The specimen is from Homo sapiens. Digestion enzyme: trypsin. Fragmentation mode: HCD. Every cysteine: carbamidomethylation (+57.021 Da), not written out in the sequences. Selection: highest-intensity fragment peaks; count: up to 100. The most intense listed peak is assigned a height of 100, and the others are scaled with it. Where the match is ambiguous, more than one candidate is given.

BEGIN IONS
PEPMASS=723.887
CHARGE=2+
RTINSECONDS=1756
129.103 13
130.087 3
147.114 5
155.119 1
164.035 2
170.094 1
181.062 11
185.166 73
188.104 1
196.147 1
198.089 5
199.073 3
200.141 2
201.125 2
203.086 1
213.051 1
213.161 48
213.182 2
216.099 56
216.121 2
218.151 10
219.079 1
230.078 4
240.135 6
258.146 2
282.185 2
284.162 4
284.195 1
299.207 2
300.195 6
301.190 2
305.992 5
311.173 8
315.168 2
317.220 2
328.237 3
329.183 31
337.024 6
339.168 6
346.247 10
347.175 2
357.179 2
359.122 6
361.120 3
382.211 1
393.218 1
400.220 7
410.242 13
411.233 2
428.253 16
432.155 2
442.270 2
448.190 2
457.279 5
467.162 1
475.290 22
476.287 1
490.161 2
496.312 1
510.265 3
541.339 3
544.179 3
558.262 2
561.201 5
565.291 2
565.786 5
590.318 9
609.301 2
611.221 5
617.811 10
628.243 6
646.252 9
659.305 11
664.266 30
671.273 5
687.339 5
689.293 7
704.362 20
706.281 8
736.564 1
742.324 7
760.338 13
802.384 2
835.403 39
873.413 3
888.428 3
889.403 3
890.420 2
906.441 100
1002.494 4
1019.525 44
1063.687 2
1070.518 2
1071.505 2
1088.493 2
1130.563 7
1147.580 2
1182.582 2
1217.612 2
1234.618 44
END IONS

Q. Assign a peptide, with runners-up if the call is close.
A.
#1 VISQIAMNDEKAK (firm)

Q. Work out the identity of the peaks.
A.
129.103 → y1-H2O
130.087 → y1-NH3
147.114 → y1
185.166 → a2
188.104 → int. SQ-CO
198.089 → int. SQ-H2O
200.141 → y2-H2O
201.125 → y2-NH3
203.086 → int. AM
213.161 → b2
216.099 → int. SQ
218.151 → y2
230.078 → int. ND
240.135 → int. EK-H2O
258.146 → int. EK
282.185 → b3-H2O
300.195 → b3
311.173 → int. ISQ-H2O
328.237 → y3-H2O
329.183 → int. ISQ
346.247 → y3
359.122 → int. NDE
361.120 → int. MND
400.220 → int. SQIA
410.242 → b4-H2O
428.253 → b4
432.155 → int. AMND
442.270 → int. ISQI
457.279 → y4-H2O
475.290 → y4
490.161 → int. MNDE
510.265 → y9++
541.339 → b5
565.291 → y10-H2O++
565.786 → y10-NH3++
590.318 → y5
609.301 → y11-NH3++
617.811 → y11++
687.339 → y6-NH3
704.362 → y6
835.403 → y7
888.428 → y8-H2O
906.441 → y8
1002.494 → y9-NH3
1019.525 → y9
1130.563 → y10-NH3
1147.580 → y10
1234.618 → y11

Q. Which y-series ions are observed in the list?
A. y1, y2, y3, y4, y5, y6, y7, y8, y9, y10 and y11.

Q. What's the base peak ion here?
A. The peak at m/z 906.441 is y8: the last 8 residues (AMNDEKAK), charge 1+.

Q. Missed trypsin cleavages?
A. 1 in total, after K11.

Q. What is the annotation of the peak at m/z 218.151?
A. For m/z 218.151, the assignment is y2: the last 2 residues (AK), charge 1+.